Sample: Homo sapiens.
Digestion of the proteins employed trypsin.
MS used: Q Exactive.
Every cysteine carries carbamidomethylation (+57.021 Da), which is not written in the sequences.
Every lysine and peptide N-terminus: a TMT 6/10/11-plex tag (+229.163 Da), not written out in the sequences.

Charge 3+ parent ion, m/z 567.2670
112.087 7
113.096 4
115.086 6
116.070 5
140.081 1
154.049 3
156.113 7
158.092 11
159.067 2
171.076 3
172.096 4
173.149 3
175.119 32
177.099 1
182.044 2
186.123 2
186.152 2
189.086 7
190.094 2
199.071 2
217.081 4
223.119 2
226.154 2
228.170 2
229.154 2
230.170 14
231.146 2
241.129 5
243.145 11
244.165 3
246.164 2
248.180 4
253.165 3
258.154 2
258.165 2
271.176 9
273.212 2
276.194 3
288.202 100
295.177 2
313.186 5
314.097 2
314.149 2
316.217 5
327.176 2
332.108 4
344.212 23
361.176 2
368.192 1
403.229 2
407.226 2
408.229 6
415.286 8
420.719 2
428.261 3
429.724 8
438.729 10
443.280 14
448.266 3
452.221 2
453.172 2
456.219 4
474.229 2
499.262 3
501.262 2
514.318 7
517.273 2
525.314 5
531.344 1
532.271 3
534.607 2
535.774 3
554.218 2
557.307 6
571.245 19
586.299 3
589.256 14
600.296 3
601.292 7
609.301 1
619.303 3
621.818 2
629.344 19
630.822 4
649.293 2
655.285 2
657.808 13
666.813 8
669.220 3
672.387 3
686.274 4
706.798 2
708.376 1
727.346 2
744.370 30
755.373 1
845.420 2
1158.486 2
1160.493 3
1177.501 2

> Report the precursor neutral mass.
A neutral mass of 1698.779 Da follows from (m/z − 1.00728) × 3.

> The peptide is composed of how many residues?
Residues: 12.

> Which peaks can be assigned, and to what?
y1 +R = 175.119 | y2 +L = 288.202 | y3 +D = 403.229 | y4 +E = 532.271 | b1 +N = 344.212 | b2 +V = 443.280 | b3 +A = 514.318 | b4 +D = 629.344 | b5 +D = 744.370 | b6 +T = 845.420 | b7 2+ +R = 501.262 | b10 2+ +S(ph)ED = 706.798 | y1-NH3 = 158.092 | y2-NH3 = 271.176 | y5-H3PO4 = 601.292 | y7-H3PO4 2+ = 429.724 | b5-NH3 = 727.346 | b8-H3PO4 2+ = 535.774 | b9-H3PO4 2+ = 600.296 | b10-H3PO4 2+ = 657.808 | a1 = 316.217 | a2 = 415.286 | precursor-H3PO4 3+ = 534.607 | internal DT-CO = 189.086 | internal DT-H2O = 199.071 | internal DT = 217.081 | internal TR = 258.154 | internal DDT-H2O = 314.097 | internal DDT = 332.108 | Imm-R-NH3 = 112.087 | whole tag = 230.170

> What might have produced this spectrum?
NVADDTRS(ph)EDLR (probable, 95%)

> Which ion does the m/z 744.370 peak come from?
Peak m/z 744.370 -> b5: the first 5 residues (NVADD), charge 1+.

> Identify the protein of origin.
Serine/arginine-rich splicing factor 10 (SRSF10, O75494), residues 16 to 27.

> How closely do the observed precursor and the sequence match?
Error in ppm: +0.9 (calculated m/z 567.2665).